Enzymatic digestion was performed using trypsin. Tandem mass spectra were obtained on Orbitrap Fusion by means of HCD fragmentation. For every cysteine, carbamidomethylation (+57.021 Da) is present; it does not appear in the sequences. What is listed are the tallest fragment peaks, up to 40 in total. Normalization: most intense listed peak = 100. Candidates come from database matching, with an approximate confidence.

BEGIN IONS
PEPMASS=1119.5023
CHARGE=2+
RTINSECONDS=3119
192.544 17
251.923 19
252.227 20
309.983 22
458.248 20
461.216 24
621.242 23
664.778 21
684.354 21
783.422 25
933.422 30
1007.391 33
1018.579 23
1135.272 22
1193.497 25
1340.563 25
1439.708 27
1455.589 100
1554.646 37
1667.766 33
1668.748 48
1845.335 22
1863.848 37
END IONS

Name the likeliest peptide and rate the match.
1. ASDTPVLVDFWAEWCGPCK, 99%

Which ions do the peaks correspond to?
  461.216 y4
  621.242 y5 +C
  1007.391 y8 +AEW
  1193.497 y9 +W
  1340.563 y10 +F
  1455.589 y11 +D
  1554.646 y12 +V
  1667.766 y13 +L
  1863.848 y15 +PV
  684.354 b7
  783.422 b8 +V